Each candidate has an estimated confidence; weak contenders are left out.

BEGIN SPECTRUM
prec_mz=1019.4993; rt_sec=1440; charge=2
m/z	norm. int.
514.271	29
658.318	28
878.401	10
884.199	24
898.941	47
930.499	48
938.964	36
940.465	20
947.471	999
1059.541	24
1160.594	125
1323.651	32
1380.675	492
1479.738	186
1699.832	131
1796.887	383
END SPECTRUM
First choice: GSPPGYVGYTEGGQLTEAVR
Estimated confidence: 90%
Modifications: none
Elemental formula: C89H136N24O31
Monoisotopic mass: 2036.9803 Da
Mass error: +1.8 ppm
Matched intensity: 97%
Bonds covered: 9 of 19
Annotation: 658.318: b7 | 878.401: b9 | 898.941: y17^2 | 930.499: y9 | 938.964: y18-NH3^2 | 947.471: y18^2 | 1059.541: y10 | 1160.594: y11 | 1323.651: y12 | 1380.675: y13 | 1479.738: y14 | 1699.832: y16 | 1796.887: y17

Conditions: Sampled organism(s): Arabidopsis thaliana. Sample details: material: rosette leaf, StrepTactin affinity eluate. Protease used: trypsin. Instrument used: Q Exactive.